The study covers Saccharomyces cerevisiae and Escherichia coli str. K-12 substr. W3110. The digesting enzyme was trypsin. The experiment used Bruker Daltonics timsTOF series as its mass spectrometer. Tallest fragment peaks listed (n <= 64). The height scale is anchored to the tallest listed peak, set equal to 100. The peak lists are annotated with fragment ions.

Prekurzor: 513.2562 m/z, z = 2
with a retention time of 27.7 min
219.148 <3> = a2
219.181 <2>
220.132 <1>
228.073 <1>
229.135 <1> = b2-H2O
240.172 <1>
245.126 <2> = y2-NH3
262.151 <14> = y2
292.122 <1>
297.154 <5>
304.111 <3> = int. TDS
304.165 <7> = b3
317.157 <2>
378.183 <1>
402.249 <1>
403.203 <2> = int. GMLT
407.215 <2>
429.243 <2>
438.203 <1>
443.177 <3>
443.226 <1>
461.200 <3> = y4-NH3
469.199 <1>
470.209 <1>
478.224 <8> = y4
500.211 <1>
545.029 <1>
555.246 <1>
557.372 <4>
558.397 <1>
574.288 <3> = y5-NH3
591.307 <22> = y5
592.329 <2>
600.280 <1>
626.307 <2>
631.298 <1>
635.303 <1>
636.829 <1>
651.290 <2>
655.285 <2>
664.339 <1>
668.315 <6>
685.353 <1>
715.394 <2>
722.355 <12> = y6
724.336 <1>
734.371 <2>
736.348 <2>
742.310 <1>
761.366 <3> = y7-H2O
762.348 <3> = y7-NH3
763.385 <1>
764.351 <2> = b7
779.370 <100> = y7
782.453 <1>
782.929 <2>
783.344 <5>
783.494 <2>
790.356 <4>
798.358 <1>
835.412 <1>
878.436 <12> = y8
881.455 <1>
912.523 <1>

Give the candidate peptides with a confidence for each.
FVGMLTDSR (prob. 99%)

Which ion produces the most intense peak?
m/z 779.370 is y7: the last 7 residues (GMLTDSR), charge 1+.